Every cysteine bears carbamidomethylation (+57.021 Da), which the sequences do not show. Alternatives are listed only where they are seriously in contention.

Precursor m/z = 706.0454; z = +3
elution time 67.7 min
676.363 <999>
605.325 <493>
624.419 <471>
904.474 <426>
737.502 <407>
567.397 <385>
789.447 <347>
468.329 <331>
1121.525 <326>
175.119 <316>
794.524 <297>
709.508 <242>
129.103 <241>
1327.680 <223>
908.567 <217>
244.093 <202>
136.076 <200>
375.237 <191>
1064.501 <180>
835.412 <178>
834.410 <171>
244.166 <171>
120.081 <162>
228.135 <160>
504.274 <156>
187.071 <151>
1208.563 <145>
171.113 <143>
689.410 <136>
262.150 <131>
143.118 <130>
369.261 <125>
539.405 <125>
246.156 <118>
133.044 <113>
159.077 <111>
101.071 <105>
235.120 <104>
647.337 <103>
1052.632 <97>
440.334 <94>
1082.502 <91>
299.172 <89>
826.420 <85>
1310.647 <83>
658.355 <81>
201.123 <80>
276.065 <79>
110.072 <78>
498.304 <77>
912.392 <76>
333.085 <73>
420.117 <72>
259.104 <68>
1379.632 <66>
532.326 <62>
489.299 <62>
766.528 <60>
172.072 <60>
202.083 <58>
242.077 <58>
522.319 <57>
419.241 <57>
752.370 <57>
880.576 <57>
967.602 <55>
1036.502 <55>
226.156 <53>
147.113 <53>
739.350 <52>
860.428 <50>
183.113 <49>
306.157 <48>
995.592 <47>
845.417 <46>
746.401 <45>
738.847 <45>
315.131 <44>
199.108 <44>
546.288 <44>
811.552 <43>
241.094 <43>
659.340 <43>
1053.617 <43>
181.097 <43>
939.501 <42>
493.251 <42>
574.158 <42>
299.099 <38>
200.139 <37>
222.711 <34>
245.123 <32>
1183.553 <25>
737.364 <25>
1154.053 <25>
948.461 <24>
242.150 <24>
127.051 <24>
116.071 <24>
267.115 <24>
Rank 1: RVLVVGLGNSGCDIATELSR
Confidence: firm, 99%
Could also be: none found
Modified residues: only the fixed ones; Formula: C88H154N28O30S; Calculated mass: 2115.1106 Da; Protein match: Flavin-containing monooxygenase 3 (FMO3, P31513); Position in protein: 186-205; Protein's organism: Homo sapiens; Order taken from the database: R1-L3
Interpreted peaks:
y(1): 175.119
y(2): 262.150
y(3): 375.237
y(4): 504.274
y(5): 605.325
y(6): 676.363
y(7): 789.447
y(8): 904.474
y(9): 1064.501
y(10): 1121.525
y(11): 1208.563
y(13): 1379.632
b(3): 369.261
b(4): 468.329
b(5): 567.397
b(6): 624.419
b(7): 737.502
b(8): 794.524
b(9): 908.567
b(10): 995.592
b(10)++: 498.304
b(13): 1327.680
y(2)-NH3: 245.123
y(6)-H2O: 658.355
y(6)-NH3: 659.340
b(2)-NH3++: 120.081
b(4)-NH3++: 226.156
b(10)-H2O++: 489.299
b(13)-NH3: 1310.647
a(4): 440.334
a(5): 539.405
a(7): 709.508
a(8): 766.528
a(9): 880.576
a(10): 967.602
internal GL-CO: 143.118
internal GL: 171.113
internal GN: 172.072
internal LS-H2O: 183.113
internal LS: 201.123
internal NS: 202.083
internal GLG: 228.135
internal GNS-H2O: 241.094
internal GNS: 259.104
internal CD: 276.065
internal GCD: 333.085
internal SGCD: 420.117
C(cam) immonium: 133.044

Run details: Species sampled: Homo sapiens. Recorded for this sample: material: liver tissue; method: LC-MS/MS, Q Exactive HF. The digestion used trypsin. MS/MS fragmentation: HCD.